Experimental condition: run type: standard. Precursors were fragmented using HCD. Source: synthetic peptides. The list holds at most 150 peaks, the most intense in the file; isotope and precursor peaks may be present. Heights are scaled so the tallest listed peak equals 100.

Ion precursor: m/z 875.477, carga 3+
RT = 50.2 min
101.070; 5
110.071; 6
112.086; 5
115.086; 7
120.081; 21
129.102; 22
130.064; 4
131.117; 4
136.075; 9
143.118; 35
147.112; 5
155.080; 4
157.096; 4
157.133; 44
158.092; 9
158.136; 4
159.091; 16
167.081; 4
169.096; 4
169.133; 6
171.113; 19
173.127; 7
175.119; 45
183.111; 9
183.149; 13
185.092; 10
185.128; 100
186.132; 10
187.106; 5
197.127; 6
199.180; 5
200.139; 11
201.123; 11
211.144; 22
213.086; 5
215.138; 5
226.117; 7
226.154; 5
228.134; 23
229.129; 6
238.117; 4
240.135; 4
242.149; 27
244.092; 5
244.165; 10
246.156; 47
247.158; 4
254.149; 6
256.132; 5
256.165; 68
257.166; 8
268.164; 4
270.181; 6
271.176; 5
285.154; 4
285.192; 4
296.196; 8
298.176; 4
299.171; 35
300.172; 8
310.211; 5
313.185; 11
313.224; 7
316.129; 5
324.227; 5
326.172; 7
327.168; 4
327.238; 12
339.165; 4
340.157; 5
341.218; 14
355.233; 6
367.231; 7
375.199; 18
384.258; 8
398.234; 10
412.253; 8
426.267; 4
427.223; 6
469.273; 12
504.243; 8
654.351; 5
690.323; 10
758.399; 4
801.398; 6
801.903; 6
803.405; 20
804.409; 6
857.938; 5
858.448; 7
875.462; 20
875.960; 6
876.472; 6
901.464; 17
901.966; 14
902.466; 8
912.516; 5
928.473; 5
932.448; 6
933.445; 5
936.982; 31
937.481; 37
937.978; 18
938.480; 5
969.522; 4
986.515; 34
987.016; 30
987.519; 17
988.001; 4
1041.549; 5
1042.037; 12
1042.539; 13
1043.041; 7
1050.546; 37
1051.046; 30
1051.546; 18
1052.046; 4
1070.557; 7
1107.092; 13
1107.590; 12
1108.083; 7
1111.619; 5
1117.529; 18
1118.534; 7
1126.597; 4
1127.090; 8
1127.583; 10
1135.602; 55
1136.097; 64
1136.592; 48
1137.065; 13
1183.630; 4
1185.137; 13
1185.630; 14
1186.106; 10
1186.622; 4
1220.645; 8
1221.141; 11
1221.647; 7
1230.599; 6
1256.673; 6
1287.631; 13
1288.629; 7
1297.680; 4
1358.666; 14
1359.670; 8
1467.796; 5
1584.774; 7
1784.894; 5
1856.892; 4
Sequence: LAAVGLQVASLSRAGLGQELWEEAR (99%)
Modifications: none; Formula: C115H190N34O36; Calculated mass: 2623.4082 Da; Bonds covered: 21 of 24; Neutral mass: 2623.409 Da
Fragment assignments: immonium Q = 101.070, immonium R-NH3 = 112.086, internal-VG-CO = 129.102, internal-AV-CO = 143.118, internal-VG = 157.096, a(2) = 157.133, y(1)-NH3 = 158.092, a(2) M+1 = 158.136, immonium W = 159.091, internal-AV = 171.113, internal-SL-CO = 173.127, y(1) = 175.119, internal-SL-H2O = 183.111, b(2) = 185.128, b(2) M+1 = 186.132, internal-QV-CO = 200.139, internal-SL = 201.123, internal-QV = 228.134, y(2)-NH3 = 229.129, internal-LQ = 242.149, y(2) = 246.156, y(2) M+1 = 247.158, b(3) = 256.165, b(3) M+1 = 257.166, internal-VGL = 270.181, internal-GLQ = 299.171, internal-LW = 300.172, internal-WE = 316.129, a(4) = 327.238, internal-LQV = 341.218, b(4) = 355.233, y(3) = 375.199, a(5) = 384.258, b(5) = 412.253, y(4) = 504.243, y(5) = 690.323, y(14)²⁺ = 801.398, y(14)²⁺ M+1 = 801.903, y(6) = 803.405, y(6) M+1 = 804.409, y(15)²⁺ = 857.938, y(16)²⁺ = 901.464, y(16)²⁺ M+1 = 901.966, y(16)²⁺ M+2 = 902.466, y(17)-NH3²⁺ = 928.473, y(7) = 932.448, y(7) M+1 = 933.445, y(17)²⁺ = 936.982, y(17)²⁺ M+1 = 937.481, y(17)²⁺ M+2 = 937.978, y(17)²⁺ M+3 = 938.480, y(18)²⁺ = 986.515, y(18)²⁺ M+1 = 987.016, y(18)²⁺ M+2 = 987.519, y(19)-H2O²⁺ = 1041.549, y(19)-NH3²⁺ = 1042.037, y(19)-NH3²⁺ M+1 = 1042.539, y(19)-NH3²⁺ M+2 = 1043.041, y(19)²⁺ = 1050.546, y(19)²⁺ M+1 = 1051.046, y(19)²⁺ M+2 = 1051.546, y(19)²⁺ M+3 = 1052.046, y(20)²⁺ = 1107.092, y(20)²⁺ M+1 = 1107.590, y(20)²⁺ M+2 = 1108.083, y(9) = 1117.529, y(9) M+1 = 1118.534, y(21)-H2O²⁺ = 1126.597, y(21)-NH3²⁺ = 1127.090, y(21)-NH3²⁺ M+1 = 1127.583, y(21)²⁺ = 1135.602, y(21)²⁺ M+1 = 1136.097, y(21)²⁺ M+2 = 1136.592, y(22)²⁺ = 1185.137, y(22)²⁺ M+1 = 1185.630, y(23)²⁺ = 1220.645, y(23)²⁺ M+1 = 1221.141, y(23)²⁺ M+2 = 1221.647, y(10) = 1230.599, y(11) = 1287.631, y(11) M+1 = 1288.629, y(12) = 1358.666, y(12) M+1 = 1359.670, y(14)-NH3 = 1584.774, y(16)-NH3 = 1784.894